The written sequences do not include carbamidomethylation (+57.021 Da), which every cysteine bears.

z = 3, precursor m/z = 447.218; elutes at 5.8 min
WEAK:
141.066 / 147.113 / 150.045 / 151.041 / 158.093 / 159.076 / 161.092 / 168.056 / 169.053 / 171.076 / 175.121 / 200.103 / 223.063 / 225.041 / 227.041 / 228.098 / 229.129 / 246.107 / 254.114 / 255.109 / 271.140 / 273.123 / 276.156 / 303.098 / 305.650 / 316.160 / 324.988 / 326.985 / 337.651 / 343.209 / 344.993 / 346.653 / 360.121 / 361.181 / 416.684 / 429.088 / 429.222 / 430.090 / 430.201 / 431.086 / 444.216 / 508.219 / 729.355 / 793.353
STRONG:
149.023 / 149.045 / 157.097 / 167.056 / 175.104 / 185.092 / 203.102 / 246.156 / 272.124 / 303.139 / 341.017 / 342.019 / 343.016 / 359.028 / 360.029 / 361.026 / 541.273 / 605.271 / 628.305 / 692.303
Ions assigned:
ion	m/z
y_1	175.121
y_2	246.156
y_3	361.181
y_4	508.219
y_5	605.271
y_5 2+	303.139
y_6	692.303
y_6 2+	346.653
y_7	793.353
b_2	203.102
y_1-NH3	158.093
y_2-NH3	229.129
y_5-CH4SO	541.273
y_5-CH4SO 2+	271.140
y_6-CH4SO	628.305
y_6-H2O 2+	337.651
y_7-CH4SO	729.355
b_2-H2O	185.092
b_3-H2O	272.124
int. PM(ox)D	360.121
Proposed peptides:
1. TTSRTTSPM(ox)DAR (90%)
Elemental formula: C51H90N18O22S
Cleavages seen: 8 of 11
Neutral mass: 1338.632 Da
Termini: one end was not made by the enzyme
Order not fixed by the main ion series: S3-T5

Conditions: For digestion, trypsin was used. The spectra come from Orbitrap Exploris 240, and fragmentation was by HCD.